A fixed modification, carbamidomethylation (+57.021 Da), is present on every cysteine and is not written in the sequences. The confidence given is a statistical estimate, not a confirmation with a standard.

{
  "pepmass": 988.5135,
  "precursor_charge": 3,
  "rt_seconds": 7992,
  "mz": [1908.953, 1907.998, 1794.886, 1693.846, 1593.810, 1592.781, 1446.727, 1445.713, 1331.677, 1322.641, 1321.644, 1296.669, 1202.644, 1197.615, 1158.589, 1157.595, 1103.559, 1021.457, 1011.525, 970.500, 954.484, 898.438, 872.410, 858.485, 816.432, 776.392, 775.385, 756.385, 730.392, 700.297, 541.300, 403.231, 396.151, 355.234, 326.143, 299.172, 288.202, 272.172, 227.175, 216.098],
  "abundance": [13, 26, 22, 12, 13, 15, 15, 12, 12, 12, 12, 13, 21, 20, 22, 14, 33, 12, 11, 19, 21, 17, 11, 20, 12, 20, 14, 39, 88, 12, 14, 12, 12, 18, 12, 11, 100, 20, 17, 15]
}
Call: LIQSQSTNAILTTFNEVNMKPVMDLR
Probability: 99%
Chemical formula: C128H215N35O41S2 | Theoretical neutral mass: 2962.5256 Da | Precursor mass error: -2.3 ppm | Intensity explained: 64% | Bonds covered: 15 of 25 | Protein: Dihydrolipoyllysine-residue succinyltransferase component of 2-oxoglutarate dehydrogenase complex (sucB, Q1LLP8) | Observed mass: 2962.519 Da | Stretches of unproven order: S4-Q5, S6-I10, N18-M19, P21-M23, L25-R26
Marked peaks: int QS = 216.098, b2 = 227.175, y2 = 288.202, int NAI = 299.172, b3 = 355.234, y3 = 403.231, y6 = 730.392, y7 = 858.485, y16++ = 954.484, y9 = 1103.559, b21-NH3++ = 1157.595, y21++ = 1197.615, y10 = 1202.644, y23-NH3++ = 1296.669, y11 = 1331.677, y12 = 1445.713, y12 13C = 1446.727, y13 = 1592.781, y14 = 1693.846, y15 = 1794.886, y16 = 1907.998

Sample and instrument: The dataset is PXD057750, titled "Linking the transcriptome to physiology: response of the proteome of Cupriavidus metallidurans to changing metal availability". Sample: Cupriavidus metallidurans CH34. Recorded for this sample: medium: Tris-buffered mineral salt medium with sodium gluconate. Protease for the digest: trypsin. Acquisition details: instrument Orbitrap Exploris 480, fragmentation HCD.